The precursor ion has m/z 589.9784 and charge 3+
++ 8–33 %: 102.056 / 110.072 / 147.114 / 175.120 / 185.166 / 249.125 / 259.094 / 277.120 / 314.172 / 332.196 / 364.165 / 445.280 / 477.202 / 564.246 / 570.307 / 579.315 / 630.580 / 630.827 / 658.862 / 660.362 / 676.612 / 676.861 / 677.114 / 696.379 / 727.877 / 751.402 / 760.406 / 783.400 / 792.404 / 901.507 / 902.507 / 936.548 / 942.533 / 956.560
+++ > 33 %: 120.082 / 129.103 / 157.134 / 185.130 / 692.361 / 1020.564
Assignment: ALEAPEHPFM[Oxidation]AIIGGAK [99%]
Theoretical neutral mass: 1766.9025 Da; Cleavages seen: 8 of 16; Taxon: Acididesulfobacillus acetoxydans; Neutral mass: 1766.913 Da; Stretches of unproven order: A1-L2, P5-E6, P8-I12, G14-A16
What each peak is:
a2 157.134
y13++ 692.361
b2 185.130
imm. F 120.082
y10 1020.564
y1-H2O 129.103
y10-CH4SO 956.560
y14++ 727.877
imm. H 110.072
y15++ 792.404
y15-H2O++ 783.400
y13-CH4SO++ 660.362
b3 314.172
y4 332.196
imm. E 102.056
y11++ 579.315
internal PEH 364.165
y15-CH4SO++ 760.406
y1 147.114
y5 445.280

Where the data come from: The sample was sourced from Acididesulfobacillus acetoxydans. Conditions of this sample: strain: DSM 29876; material: cells; medium: anoxic basal medium with glycerol and yeast extract; time: mid-exponential phase; treatment: nitrate as electron acceptor (20 mM nitrate). The protease used was trypsin. For these measurements the instrument was Orbitrap Exploris 480 and fragmentation was done by HCD.